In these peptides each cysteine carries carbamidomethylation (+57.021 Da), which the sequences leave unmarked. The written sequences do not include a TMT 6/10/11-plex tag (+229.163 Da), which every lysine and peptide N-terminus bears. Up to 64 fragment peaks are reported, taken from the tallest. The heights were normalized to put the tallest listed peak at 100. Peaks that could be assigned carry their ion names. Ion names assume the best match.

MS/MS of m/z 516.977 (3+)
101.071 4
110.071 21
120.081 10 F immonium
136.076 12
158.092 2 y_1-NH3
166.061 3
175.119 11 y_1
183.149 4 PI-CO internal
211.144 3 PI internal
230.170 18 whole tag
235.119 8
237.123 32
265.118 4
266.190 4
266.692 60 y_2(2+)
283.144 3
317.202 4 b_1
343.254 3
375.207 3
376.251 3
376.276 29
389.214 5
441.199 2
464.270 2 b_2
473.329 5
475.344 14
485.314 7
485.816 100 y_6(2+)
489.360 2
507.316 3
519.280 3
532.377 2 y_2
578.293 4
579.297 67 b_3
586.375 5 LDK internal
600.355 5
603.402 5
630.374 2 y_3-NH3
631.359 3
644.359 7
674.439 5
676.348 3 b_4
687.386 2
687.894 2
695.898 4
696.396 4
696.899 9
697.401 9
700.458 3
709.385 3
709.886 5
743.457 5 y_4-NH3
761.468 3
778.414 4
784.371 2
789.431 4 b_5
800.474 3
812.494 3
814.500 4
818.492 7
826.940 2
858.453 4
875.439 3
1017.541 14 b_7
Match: SFDPILDKR, probability 0.99
Share of listed intensity explained: 54%
Backbone bonds with an ion: 7 of 8
Taxon: Felis catus

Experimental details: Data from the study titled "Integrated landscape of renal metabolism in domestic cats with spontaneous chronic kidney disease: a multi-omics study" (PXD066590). This one is from Felis catus. Recorded for this sample: material: kidney medulla. The peptides come from proteins digested with trypsin. The data come from Orbitrap Fusion Lumos.